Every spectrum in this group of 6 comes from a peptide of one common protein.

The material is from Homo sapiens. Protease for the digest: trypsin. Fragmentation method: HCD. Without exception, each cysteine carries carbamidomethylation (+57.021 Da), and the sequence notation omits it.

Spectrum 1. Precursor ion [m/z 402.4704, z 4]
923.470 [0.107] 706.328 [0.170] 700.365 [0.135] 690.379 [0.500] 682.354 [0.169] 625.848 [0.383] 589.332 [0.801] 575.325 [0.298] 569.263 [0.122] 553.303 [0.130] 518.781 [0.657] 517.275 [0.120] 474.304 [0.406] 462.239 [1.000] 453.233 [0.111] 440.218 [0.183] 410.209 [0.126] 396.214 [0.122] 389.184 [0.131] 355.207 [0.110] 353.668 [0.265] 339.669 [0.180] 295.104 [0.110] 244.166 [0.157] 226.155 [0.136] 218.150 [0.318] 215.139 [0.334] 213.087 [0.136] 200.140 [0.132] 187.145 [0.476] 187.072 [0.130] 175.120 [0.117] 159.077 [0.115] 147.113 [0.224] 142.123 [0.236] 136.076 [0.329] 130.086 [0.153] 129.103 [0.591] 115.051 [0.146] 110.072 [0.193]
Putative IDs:
1. IGGETLLPRGEEHAK - very strong
Peak annotations:
923.470 [0.107] [y8] 706.328 [0.170] [PRGEEH internal] 700.365 [0.135] [none] 690.379 [0.500] [none] 682.354 [0.169] [none] 625.848 [0.383] [y11++] 589.332 [0.801] [none] 575.325 [0.298] [y10++] 569.263 [0.122] [none] 553.303 [0.130] [b6-H2O] 518.781 [0.657] [y9++] 517.275 [0.120] [none] 474.304 [0.406] [none] 462.239 [1.000] [y8++] 453.233 [0.111] [y8-H2O++] 440.218 [0.183] [b5-H2O] 410.209 [0.126] [none] 396.214 [0.122] [none] 389.184 [0.131] [none] 355.207 [0.110] [y3] 353.668 [0.265] [none] 339.669 [0.180] [none] 295.104 [0.110] [none] 244.166 [0.157] [none] 226.155 [0.136] [none] 218.150 [0.318] [y2] 215.139 [0.334] [TL internal] 213.087 [0.136] [none] 200.140 [0.132] [a3] 187.145 [0.476] [TL-CO internal] 187.072 [0.130] [GE internal] 175.120 [0.117] [none] 159.077 [0.115] [GE-CO internal] 147.113 [0.224] [y1] 142.123 [0.236] [none] 136.076 [0.329] [none] 130.086 [0.153] [y1-NH3] 129.103 [0.591] [y1-H2O] 115.051 [0.146] [GG internal] 110.072 [0.193] [immonium H]

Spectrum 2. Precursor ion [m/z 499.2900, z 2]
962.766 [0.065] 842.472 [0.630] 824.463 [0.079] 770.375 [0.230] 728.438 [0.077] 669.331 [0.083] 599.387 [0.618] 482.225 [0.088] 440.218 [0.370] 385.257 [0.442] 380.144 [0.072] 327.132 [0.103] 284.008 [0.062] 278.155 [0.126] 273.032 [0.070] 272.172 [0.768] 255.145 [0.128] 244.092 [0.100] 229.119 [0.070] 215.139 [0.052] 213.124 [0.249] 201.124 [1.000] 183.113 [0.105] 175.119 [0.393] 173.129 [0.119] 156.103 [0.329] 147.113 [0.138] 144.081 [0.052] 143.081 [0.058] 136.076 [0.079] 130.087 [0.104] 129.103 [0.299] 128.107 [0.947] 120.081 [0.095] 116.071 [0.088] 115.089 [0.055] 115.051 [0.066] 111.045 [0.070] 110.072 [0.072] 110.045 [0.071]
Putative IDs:
1. (ac)-IGGETLLPR - very strong
Peak annotations:
962.766 [0.065] [none] 842.472 [0.630] [y8] 824.463 [0.079] [y8-H2O] 770.375 [0.230] [none] 728.438 [0.077] [y6] 669.331 [0.083] [none] 599.387 [0.618] [y5] 482.225 [0.088] [b5-H2O] 440.218 [0.370] [none] 385.257 [0.442] [y3] 380.144 [0.072] [none] 327.132 [0.103] [none] 284.008 [0.062] [none] 278.155 [0.126] [none] 273.032 [0.070] [none] 272.172 [0.768] [y2] 255.145 [0.128] [y2-NH3] 244.092 [0.100] [GGE internal] 229.119 [0.070] [none] 215.139 [0.052] [TL internal] 213.124 [0.249] [b2] 201.124 [1.000] [none] 183.113 [0.105] [none] 175.119 [0.393] [y1] 173.129 [0.119] [none] 156.103 [0.329] [b1] 147.113 [0.138] [none] 144.081 [0.052] [none] 143.081 [0.058] [none] 136.076 [0.079] [none] 130.087 [0.104] [none] 129.103 [0.299] [none] 128.107 [0.947] [a1] 120.081 [0.095] [none] 116.071 [0.088] [none] 115.089 [0.055] [none] 115.051 [0.066] [GG internal] 111.045 [0.070] [none] 110.072 [0.072] [none] 110.045 [0.071] [none]

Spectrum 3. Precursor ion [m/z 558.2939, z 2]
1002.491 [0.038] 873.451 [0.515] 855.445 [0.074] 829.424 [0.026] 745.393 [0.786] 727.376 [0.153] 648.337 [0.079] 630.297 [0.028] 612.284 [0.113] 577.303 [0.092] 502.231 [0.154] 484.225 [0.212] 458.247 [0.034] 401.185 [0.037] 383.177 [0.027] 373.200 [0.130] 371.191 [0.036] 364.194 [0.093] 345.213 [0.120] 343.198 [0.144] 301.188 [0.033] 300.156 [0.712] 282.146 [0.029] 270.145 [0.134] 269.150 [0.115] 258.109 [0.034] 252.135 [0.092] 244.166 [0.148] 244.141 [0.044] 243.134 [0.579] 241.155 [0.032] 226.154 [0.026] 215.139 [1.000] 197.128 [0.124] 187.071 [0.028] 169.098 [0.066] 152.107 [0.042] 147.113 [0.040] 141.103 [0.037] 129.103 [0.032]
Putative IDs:
1. LEGAPATMTPK - very strong
Peak annotations:
1002.491 [0.038] [y10] 873.451 [0.515] [y9] 855.445 [0.074] [y9-H2O] 829.424 [0.026] [none] 745.393 [0.786] [y7] 727.376 [0.153] [y7-H2O] 648.337 [0.079] [y6] 630.297 [0.028] [none] 612.284 [0.113] [none] 577.303 [0.092] [y5] 502.231 [0.154] [PATMT internal] 484.225 [0.212] [none] 458.247 [0.034] [y4-H2O] 401.185 [0.037] [PATM internal] 383.177 [0.027] [none] 373.200 [0.130] [y7++] 371.191 [0.036] [b4] 364.194 [0.093] [y7-H2O++] 345.213 [0.120] [y3] 343.198 [0.144] [a4] 301.188 [0.033] [none] 300.156 [0.712] [b3] 282.146 [0.029] [b3-H2O] 270.145 [0.134] [PAT internal] 269.150 [0.115] [none] 258.109 [0.034] [EGA internal] 252.135 [0.092] [PAT-H2O internal] 244.166 [0.148] [y2] 244.141 [0.044] [none] 243.134 [0.579] [b2] 241.155 [0.032] [none] 226.154 [0.026] [y2-H2O] 215.139 [1.000] [a2] 197.128 [0.124] [none] 187.071 [0.028] [EG internal] 169.098 [0.066] [AP internal] 152.107 [0.042] [none] 147.113 [0.040] [y1] 141.103 [0.037] [AP-CO internal] 129.103 [0.032] [y1-H2O]

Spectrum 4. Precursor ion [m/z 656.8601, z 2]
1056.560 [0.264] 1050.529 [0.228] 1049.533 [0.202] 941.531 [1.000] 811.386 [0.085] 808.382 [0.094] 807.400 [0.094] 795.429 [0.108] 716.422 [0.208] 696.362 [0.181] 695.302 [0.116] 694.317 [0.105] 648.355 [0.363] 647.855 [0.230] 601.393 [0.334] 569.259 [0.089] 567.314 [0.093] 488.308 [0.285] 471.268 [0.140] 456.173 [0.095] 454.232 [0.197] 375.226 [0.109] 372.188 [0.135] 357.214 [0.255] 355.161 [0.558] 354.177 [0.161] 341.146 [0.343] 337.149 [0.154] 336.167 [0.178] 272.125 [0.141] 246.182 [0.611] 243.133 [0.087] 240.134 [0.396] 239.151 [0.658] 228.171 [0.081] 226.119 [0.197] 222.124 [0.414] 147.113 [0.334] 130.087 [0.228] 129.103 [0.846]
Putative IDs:
1. QKDPQDILEVK - very strong
Peak annotations:
1056.560 [0.264] [y9] 1050.529 [0.228] [b9-H2O isotope] 1049.533 [0.202] [b9-H2O] 941.531 [1.000] [y8] 811.386 [0.085] [none] 808.382 [0.094] [b7-NH3] 807.400 [0.094] [b7-H2O] 795.429 [0.108] [none] 716.422 [0.208] [y6] 696.362 [0.181] [PQDILE internal] 695.302 [0.116] [b6-NH3] 694.317 [0.105] [b6-H2O] 648.355 [0.363] [p-H2O++ isotope] 647.855 [0.230] [p-H2O++] 601.393 [0.334] [y5] 569.259 [0.089] [none] 567.314 [0.093] [PQDIL internal] 488.308 [0.285] [y4] 471.268 [0.140] [y8++] 456.173 [0.095] [DPQD internal] 454.232 [0.197] [PQDI internal] 375.226 [0.109] [y3] 372.188 [0.135] [b3] 357.214 [0.255] [y3-H2O] 355.161 [0.558] [b3-NH3] 354.177 [0.161] [b3-H2O] 341.146 [0.343] [DPQ internal] 337.149 [0.154] [none] 336.167 [0.178] [none] 272.125 [0.141] [none] 246.182 [0.611] [y2] 243.133 [0.087] [LE internal] 240.134 [0.396] [b2-NH3] 239.151 [0.658] [b2-H2O] 228.171 [0.081] [y2-H2O] 226.119 [0.197] [PQ internal] 222.124 [0.414] [none] 147.113 [0.334] [y1] 130.087 [0.228] [y1-NH3] 129.103 [0.846] [y1-H2O]

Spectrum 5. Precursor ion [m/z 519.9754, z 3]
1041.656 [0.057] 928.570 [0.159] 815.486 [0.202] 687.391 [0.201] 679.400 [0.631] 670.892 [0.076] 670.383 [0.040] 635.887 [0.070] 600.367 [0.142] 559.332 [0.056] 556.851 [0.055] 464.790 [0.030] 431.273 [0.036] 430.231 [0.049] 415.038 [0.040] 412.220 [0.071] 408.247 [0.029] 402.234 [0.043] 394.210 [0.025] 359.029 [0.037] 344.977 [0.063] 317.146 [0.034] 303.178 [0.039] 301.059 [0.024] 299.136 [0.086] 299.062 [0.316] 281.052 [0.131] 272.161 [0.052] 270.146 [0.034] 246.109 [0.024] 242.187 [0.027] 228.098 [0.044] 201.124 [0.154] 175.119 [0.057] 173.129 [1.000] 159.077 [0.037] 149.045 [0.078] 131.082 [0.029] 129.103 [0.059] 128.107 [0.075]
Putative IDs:
1. SISASALLKQQKQR - very strong
Peak annotations:
1041.656 [0.057] [y8] 928.570 [0.159] [y7] 815.486 [0.202] [y6] 687.391 [0.201] [y5] 679.400 [0.631] [y12++] 670.892 [0.076] [y12-NH3++] 670.383 [0.040] [none] 635.887 [0.070] [y11++] 600.367 [0.142] [y10++] 559.332 [0.056] [y4] 556.851 [0.055] [y9++] 464.790 [0.030] [y7++] 431.273 [0.036] [y3] 430.231 [0.049] [none] 415.038 [0.040] [none] 412.220 [0.071] [none] 408.247 [0.029] [y6++] 402.234 [0.043] [none] 394.210 [0.025] [none] 359.029 [0.037] [none] 344.977 [0.063] [none] 317.146 [0.034] [SASA internal] 303.178 [0.039] [y2] 301.059 [0.024] [none] 299.136 [0.086] [none] 299.062 [0.316] [none] 281.052 [0.131] [none] 272.161 [0.052] [ISA internal] 270.146 [0.034] [b3-H2O] 246.109 [0.024] [SAS internal] 242.187 [0.027] [LK internal] 228.098 [0.044] [SAS-H2O internal] 201.124 [0.154] [b2] 175.119 [0.057] [y1] 173.129 [1.000] [a2] 159.077 [0.037] [SA internal] 149.045 [0.078] [none] 131.082 [0.029] [SA-CO internal] 129.103 [0.059] [none] 128.107 [0.075] [none]

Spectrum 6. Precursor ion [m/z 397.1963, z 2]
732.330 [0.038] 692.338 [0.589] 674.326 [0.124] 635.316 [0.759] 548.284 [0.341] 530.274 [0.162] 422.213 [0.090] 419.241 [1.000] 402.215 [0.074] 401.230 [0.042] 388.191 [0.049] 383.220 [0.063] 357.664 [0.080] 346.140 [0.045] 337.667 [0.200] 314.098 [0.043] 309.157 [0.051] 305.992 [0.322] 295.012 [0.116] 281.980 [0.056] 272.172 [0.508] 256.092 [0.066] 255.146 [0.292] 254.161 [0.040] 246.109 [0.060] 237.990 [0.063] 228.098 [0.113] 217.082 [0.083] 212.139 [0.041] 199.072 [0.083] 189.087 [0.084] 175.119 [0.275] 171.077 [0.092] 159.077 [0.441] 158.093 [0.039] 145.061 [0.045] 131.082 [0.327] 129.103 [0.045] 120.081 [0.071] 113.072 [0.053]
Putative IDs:
1. TGSEFPR - very strong
Peak annotations:
732.330 [0.038] [none] 692.338 [0.589] [y6] 674.326 [0.124] [y6-H2O] 635.316 [0.759] [y5] 548.284 [0.341] [y4] 530.274 [0.162] [y4-H2O] 422.213 [0.090] [none] 419.241 [1.000] [y3] 402.215 [0.074] [y3-NH3] 401.230 [0.042] [y3-H2O] 388.191 [0.049] [p-H2O++] 383.220 [0.063] [none] 357.664 [0.080] [none] 346.140 [0.045] [none] 337.667 [0.200] [y6-H2O++] 314.098 [0.043] [none] 309.157 [0.051] [y5-H2O++] 305.992 [0.322] [none] 295.012 [0.116] [none] 281.980 [0.056] [none] 272.172 [0.508] [y2] 256.092 [0.066] [none] 255.146 [0.292] [y2-NH3] 254.161 [0.040] [y2-H2O] 246.109 [0.060] [b3] 237.990 [0.063] [none] 228.098 [0.113] [b3-H2O] 217.082 [0.083] [SE internal] 212.139 [0.041] [none] 199.072 [0.083] [SE-H2O internal] 189.087 [0.084] [SE-CO internal] 175.119 [0.275] [y1] 171.077 [0.092] [none] 159.077 [0.441] [b2] 158.093 [0.039] [y1-NH3] 145.061 [0.045] [GS internal] 131.082 [0.327] [a2] 129.103 [0.045] [none] 120.081 [0.071] [immonium F] 113.072 [0.053] [none]

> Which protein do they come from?
Protein MCM10 homolog (MCM10, Q7L590).

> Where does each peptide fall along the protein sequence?
SISASALLKQQKQR (555-568), TGSEFPR (610-616), LEGAPATMTPK (617-627), QKDPQDILEVK (685-695), IGGETLLPR (855-863), IGGETLLPRGEEHAK (855-869).

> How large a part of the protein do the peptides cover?
58 of the 875 residues, or 7%.